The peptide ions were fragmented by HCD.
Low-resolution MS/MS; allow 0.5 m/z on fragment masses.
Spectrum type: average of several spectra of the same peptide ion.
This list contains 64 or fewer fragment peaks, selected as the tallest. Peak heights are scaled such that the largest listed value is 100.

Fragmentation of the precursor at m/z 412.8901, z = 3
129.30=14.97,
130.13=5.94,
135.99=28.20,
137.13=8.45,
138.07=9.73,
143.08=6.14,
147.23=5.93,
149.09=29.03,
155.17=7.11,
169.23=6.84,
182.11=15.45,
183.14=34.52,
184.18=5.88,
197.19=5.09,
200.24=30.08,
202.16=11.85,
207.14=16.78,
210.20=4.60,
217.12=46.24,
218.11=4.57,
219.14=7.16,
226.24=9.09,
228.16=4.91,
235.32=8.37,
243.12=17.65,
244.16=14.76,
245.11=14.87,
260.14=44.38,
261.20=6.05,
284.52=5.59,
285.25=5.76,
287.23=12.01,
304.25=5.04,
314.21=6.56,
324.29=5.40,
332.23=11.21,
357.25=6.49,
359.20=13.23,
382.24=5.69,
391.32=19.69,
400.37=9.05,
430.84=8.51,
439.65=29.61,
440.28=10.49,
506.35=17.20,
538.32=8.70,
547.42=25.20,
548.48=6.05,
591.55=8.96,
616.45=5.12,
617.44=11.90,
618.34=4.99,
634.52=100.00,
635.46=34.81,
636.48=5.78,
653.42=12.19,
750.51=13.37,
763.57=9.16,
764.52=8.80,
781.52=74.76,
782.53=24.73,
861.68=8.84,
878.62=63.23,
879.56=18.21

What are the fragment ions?
147.23	y1 +K
400.37	y3 +RP
547.42	y4 +F
634.52	y5 +S
781.52	y6 +F
391.32	y6 2+
878.62	y7 +P
260.14	b2 +MQ
359.20	b3 +V
226.24	y2-H2O
616.45	y5-H2O
243.12	b2-NH3
548.48	y4 13C
635.46	y5 13C
782.53	y6 13C
879.56	y7 13C

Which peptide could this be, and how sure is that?
MQVPFSFRPK
Reliability: 0.99
Next best: none

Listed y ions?
y1, y3, y4, y5, y6 and y7.

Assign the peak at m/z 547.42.
The ion at m/z 547.42 is y4, corresponding to the last 4 residues (FRPK), charge 1+.

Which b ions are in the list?
b2 and b3.

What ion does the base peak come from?
m/z 634.52 is identified as y5, representing the last 5 residues (SFRPK), charge 1+.